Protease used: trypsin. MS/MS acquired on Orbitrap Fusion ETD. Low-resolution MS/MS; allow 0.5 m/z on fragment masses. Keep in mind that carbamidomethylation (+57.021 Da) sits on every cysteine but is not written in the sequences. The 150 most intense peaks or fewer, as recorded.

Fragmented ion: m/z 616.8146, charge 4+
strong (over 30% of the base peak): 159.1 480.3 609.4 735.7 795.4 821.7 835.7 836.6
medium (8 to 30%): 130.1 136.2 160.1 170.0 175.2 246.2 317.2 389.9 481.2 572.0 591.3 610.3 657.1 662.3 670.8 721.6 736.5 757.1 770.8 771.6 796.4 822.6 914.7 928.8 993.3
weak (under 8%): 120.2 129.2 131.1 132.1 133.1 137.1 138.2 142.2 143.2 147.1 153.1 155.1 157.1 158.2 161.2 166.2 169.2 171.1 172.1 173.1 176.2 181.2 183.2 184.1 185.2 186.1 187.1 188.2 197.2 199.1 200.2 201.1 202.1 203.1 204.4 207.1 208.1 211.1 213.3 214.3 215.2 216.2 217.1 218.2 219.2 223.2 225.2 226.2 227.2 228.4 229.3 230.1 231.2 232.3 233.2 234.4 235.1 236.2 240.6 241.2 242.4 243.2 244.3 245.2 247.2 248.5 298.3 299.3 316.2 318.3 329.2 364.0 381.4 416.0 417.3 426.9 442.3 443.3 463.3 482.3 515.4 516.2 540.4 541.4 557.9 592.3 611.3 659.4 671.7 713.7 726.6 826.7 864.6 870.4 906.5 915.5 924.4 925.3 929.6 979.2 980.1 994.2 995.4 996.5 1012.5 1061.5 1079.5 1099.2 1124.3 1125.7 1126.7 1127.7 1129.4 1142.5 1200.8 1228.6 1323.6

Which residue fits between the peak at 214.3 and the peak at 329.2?
The gap amounts to 114.9; the matching residue is aspartate (D) at residue mass 115.0.

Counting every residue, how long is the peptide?
Residues: 21.

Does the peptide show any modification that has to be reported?
No modifications to list.

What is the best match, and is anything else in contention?
1. GRDLVNAFRLPTEAEWEYAAR: 0.99

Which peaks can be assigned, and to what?
120.2 F immonium; 136.2 Y immonium; 159.1 W immonium; 175.2 y1; 214.3 b2; 246.2 y2; 299.3 y3-H2O; 317.2 y3; 329.2 b3; 442.3 b4; 480.3 y4; 481.2 y4 iso1; 541.4 b5; 572.0 b10²⁺; 591.3 y5-H2O; 609.4 y5; 610.3 y5 iso1; 670.8 b12²⁺; 735.7 b13²⁺; 770.8 b14²⁺; 795.4 y6; 835.7 b15²⁺; 906.5 y7-H2O; 924.4 y7; 925.3 y7 iso1; 928.8 b16²⁺; 993.3 b17²⁺

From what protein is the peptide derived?
GldK (pkn1_2, A0A1G5KD68, Flavobacterium anhuiense), residues 302 to 322.